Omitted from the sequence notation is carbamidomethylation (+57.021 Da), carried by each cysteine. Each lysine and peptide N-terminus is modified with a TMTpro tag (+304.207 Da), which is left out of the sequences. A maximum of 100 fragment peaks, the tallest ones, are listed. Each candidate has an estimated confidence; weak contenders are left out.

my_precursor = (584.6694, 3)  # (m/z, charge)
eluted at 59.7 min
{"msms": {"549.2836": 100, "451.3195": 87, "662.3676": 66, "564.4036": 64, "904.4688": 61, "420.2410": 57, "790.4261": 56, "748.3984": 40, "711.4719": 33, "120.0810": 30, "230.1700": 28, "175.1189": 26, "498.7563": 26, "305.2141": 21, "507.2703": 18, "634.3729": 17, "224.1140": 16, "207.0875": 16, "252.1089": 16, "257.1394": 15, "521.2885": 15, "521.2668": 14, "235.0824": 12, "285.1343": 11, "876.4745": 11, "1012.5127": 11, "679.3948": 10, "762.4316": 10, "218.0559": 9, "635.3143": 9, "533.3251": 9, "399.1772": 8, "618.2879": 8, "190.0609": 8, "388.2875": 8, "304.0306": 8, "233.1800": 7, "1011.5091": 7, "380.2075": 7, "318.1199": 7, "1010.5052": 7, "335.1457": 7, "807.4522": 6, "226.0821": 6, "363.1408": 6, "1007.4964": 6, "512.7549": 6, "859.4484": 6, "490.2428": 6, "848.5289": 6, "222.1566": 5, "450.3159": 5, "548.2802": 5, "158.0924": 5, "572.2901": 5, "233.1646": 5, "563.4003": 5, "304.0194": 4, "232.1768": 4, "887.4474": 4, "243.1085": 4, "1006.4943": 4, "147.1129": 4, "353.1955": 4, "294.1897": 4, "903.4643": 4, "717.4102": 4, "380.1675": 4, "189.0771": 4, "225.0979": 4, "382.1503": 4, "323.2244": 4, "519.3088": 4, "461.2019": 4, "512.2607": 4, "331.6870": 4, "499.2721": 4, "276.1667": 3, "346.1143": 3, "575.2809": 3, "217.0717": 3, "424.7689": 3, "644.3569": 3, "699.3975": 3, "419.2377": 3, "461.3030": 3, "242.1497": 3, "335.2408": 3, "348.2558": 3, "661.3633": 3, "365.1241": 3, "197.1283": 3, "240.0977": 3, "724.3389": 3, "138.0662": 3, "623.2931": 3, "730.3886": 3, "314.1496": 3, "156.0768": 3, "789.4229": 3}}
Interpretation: DELQNHFIK (0.99)
Modified residues: only the fixed ones
Monoisotopic mass: 1750.9863 Da
Annotated peaks:
  120.0810 immonium F
  224.1140 int(NH-28)
  242.1497 int(LQ)
  243.1085 int(QN)
  252.1089 int(NH)
  257.1394 int(HF-28)
  285.1343 int(HF)
  305.2141 cleaved tag
  380.1675 int(QNH)
  399.1772 int(NHF)
  420.2410 b1
  424.7689 y4^2
  451.3195 y1
  512.2607 b6-18^2
  512.7549 b6-17^2
  521.2668 b6^2
  521.2885 a2
  549.2836 b2
  564.4036 y2
  634.3729 a3
  644.3569 b3-18
  662.3676 b3
  711.4719 y3
  762.4316 a4
  790.4261 b4
  848.5289 y4
  876.4745 a5
  887.4474 b5-17
  904.4688 b5

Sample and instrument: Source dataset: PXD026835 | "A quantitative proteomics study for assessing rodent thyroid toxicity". Organism(s): Rattus norvegicus. Male Wistar rats were fed the direct thyroid toxicant propylthiouracil or the indirect toxicant phenytoin at two doses for 2 or 4 weeks, or 4 weeks plus 2 weeks recovery, with vehicle-diet controls, to study thyroid toxicity by multi-omics. Liver and thyroid proteomes were measured in TMTpro 16-plex mixes, each combining treatment groups, controls and a pooled reference. The runs here are the two fractions of one liver TMT mix. The sample: strain: Wistar (RjHan:WI), male; material: liver; fraction: 2. Proteolysis: trypsin. Recorded with HCD fragmentation (instrument: Q Exactive HF).